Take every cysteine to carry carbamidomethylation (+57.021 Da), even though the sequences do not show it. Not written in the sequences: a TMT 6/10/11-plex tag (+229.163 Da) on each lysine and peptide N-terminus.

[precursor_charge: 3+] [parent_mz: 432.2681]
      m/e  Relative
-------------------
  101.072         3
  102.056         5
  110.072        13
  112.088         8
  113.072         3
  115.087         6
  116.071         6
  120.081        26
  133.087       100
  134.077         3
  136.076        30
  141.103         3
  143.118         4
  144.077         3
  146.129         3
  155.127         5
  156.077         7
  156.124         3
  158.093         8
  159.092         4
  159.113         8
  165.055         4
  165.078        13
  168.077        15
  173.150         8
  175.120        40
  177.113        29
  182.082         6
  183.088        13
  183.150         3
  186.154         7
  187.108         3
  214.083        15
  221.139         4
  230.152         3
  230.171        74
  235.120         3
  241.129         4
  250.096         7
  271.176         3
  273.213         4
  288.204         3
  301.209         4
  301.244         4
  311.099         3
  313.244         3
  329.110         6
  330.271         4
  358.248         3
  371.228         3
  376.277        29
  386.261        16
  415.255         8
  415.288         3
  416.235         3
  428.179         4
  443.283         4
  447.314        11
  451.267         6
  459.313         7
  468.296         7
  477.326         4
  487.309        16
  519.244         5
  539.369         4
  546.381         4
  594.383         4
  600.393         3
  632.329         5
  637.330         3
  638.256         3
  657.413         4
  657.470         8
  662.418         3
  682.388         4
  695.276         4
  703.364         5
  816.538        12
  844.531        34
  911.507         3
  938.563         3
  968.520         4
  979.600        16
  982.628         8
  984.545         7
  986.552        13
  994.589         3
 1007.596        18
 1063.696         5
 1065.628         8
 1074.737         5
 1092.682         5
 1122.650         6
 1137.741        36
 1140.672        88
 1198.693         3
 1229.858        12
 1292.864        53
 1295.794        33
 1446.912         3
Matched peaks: {"imm. E": 102.056, "imm. R-NH3": 112.088, "imm. Y": 136.076, "y1-NH3+": 158.093, "y1+": 175.120, "intact tag": 230.171, "y2-NH3+": 271.176, "a1+": 273.213, "y2+": 288.204, "b1+": 301.209, "b3++": 358.248, "y3+": 451.267, "y5+": 637.330, "a4+": 816.538, "b4+": 844.531, "a5+": 979.600, "y6+": 994.589, "b5+": 1007.596}
Best hit: AKGEYLR (fairly high)
Elemental formula: C53[13C]8H101N13[15N]2O15 | Calculated mass: 1293.7811 Da | Explained intensity: 25% | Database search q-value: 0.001 | Source protein: Acetylornithine aminotransferase (argD, Q0K7C1) | Measured neutral mass: 1293.782 Da

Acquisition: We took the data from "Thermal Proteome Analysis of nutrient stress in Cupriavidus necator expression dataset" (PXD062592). The sample derives from Cupriavidus necator H16. The sample: strain: H16; material: cells. The digesting enzyme was trypsin. The measurements were made on Q Exactive. Multiply charged fragments may be listed at their singly charged m/z, since the data were charge-deconvoluted.